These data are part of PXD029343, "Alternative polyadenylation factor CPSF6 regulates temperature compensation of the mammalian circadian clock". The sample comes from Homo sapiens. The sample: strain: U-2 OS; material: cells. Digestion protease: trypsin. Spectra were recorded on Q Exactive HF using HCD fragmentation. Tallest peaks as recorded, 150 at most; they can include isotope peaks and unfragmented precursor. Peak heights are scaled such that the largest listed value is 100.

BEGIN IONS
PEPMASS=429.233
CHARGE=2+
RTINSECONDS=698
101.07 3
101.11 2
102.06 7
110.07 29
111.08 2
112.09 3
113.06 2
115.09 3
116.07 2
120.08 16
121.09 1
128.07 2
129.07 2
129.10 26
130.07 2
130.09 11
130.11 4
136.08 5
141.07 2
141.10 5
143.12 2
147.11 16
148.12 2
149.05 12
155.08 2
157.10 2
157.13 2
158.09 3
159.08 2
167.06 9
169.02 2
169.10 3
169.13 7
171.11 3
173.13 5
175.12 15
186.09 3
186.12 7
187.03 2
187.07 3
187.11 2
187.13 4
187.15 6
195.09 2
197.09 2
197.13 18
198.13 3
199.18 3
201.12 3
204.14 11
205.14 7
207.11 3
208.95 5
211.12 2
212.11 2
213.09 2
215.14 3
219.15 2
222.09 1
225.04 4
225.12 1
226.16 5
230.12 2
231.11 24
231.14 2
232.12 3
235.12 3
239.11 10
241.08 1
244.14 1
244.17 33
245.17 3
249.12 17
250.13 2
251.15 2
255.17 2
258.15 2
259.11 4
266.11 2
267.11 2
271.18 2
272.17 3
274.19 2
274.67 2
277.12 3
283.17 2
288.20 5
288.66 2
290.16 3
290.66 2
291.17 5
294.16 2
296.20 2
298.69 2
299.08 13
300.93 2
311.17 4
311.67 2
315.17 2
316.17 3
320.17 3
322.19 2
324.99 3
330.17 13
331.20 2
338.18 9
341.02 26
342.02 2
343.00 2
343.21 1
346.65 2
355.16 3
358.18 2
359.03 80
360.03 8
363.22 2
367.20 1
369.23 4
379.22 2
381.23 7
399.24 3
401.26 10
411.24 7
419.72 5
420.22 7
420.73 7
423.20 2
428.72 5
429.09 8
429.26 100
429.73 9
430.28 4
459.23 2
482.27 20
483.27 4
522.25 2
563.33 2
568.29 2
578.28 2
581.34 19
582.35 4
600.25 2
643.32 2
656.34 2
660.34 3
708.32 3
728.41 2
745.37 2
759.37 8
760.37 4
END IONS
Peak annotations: y(1) +K (147.11), y(2) +P (244.17), y(3) +H (381.23), y(4) +T (482.27), y(5) +V (581.34), y(5) 2+ (291.17), y(6) +F (728.41), b(2) +EF (277.12), y(1)-H2O (129.10), y(1)-NH3 (130.09), y(2)-H2O (226.16), y(3)-H2O (363.22), y(5)-H2O (563.33), b(2)-H2O (259.11), b(3)-H2O (358.18), a(1) (102.06), a(2) (249.12), precursor-H2O 2+ (420.22), internal VTH-H2O (320.17), internal VTH (338.18), immonium K (101.11), immonium H (110.07), immonium F (120.08), immonium H 13C (111.08), immonium F 13C (121.09), y(1)-H2O 13C (130.11), y(1) 13C (148.12), y(2) 13C (245.17), a(2) 13C (250.13), precursor-H2O 2+ 13C (420.73), y(4) 13C (483.27), y(5) 13C (582.35)
Candidate: EFVTHPK
Est. probability: 99%
Modified residues: none; Elemental formula: C40H60N10O11; Monoisotopic mass: 856.4443 Da; Cleavages seen: 6 of 6; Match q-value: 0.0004; Measured neutral mass: 856.451 Da